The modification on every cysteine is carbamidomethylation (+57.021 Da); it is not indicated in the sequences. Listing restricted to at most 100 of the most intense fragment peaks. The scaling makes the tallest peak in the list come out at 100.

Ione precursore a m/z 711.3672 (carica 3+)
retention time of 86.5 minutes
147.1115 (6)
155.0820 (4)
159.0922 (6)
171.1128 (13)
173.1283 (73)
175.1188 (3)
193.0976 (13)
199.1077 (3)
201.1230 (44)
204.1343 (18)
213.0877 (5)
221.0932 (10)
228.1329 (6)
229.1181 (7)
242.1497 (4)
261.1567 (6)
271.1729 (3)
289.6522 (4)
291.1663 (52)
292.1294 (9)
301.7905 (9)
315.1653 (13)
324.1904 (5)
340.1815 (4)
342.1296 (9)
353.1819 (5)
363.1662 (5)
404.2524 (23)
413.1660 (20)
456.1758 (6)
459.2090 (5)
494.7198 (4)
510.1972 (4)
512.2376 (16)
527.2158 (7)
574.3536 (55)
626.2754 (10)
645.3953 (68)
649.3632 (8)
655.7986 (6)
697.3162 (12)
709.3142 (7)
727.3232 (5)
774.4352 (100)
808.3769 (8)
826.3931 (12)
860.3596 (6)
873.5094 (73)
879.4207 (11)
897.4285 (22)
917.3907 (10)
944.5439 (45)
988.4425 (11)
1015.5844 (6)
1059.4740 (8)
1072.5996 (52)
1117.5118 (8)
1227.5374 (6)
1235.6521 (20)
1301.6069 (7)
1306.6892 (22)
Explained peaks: y1 147.1115 | int AV 171.1128 | a2 173.1283 | int YG-CO 193.0976 | b2 201.1230 | y2 204.1343 | int PD 213.0877 | int YG 221.0932 | int IN 228.1329 | int VQ[Deamidated] 229.1181 | int AVA 242.1497 | y3 291.1663 | int AYG 292.1294 | b3 315.1653 | int PDE 342.1296 | int AYGA 363.1662 | y4 404.2524 | int PDEA 413.1660 | int PDEAV 512.2376 | y6 574.3536 | y7 645.3953 | b7-H2O 709.3142 | b7 727.3232 | y8 774.4352 | b8-H2O 808.3769 | b8 826.3931 | y9 873.5094 | b9-H2O 879.4207 | b9 897.4285 | y10 944.5439 | y11 1015.5844 | y12 1072.5996 | b11 1117.5118 | y13 1235.6521 | y14 1306.6892
Proposed peptides:
- SINPDEAVAYGAAVQ[Deamidated]AGILSGK, very strong
Mods: deamidation on Q15
Elemental formula: C93H150N24O33
Mass error: +0.0 ppm
Intensity explained: 84%
Cleavages seen: 16 of 21
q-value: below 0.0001
Source protein: non-chaperonin molecular chaperone ATPase (SMACR_04972, A0A8S8ZGD3)

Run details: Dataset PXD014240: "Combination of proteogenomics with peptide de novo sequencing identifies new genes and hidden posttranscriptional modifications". Derived from Sordaria macrospora. Recorded for this sample: strain: R19027 (wild type); genotype: wild type; genome: PRJNA391581; material: mycelium; time: 7 days; medium: BMM liquid medium; method: trypsin digestion, pH 8. Digestion enzyme: trypsin.